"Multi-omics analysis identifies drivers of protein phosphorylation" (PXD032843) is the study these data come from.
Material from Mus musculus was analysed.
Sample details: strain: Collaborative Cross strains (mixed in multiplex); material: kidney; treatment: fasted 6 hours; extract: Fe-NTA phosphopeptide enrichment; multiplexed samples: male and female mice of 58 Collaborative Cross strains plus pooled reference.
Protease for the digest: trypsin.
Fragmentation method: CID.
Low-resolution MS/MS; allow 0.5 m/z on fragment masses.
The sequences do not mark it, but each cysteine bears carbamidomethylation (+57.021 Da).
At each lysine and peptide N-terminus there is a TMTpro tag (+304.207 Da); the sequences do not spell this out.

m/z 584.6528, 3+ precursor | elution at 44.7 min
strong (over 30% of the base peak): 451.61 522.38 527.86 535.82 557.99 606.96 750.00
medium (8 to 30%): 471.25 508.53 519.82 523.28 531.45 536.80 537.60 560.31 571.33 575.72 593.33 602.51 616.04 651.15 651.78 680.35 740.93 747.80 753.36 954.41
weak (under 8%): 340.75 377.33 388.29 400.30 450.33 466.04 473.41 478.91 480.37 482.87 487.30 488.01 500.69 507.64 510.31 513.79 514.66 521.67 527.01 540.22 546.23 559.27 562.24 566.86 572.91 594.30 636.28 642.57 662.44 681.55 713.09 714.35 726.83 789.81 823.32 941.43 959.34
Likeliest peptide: TIS(+79.97)DGTISAAK
Certainty: likely, 80%
Other possibilities: T(+79.97)ISDGTISAAK, unlikely, 15%; TISDGT(+79.97)ISAAK, unlikely, 5%
The doubt is over which residue is modified.
Species: Mus musculus; Observed mass: 1750.937 Da
Annotation (best match): {"451.61": "y1", "471.25": "b6-18^2+", "522.38": "y2", "523.28": "y2 13C", "527.86": "b7-18^2+", "531.45": "b8-98^2+", "566.86": "b9-98^2+", "571.33": "b8-18^2+", "593.33": "y3", "594.30": "y3 13C", "602.51": "b10-98^2+", "606.96": "b9-18^2+", "616.04": "b9^2+", "651.78": "b10^2+", "662.44": "y4-18", "680.35": "y4", "681.55": "y4 13C", "959.34": "b6"}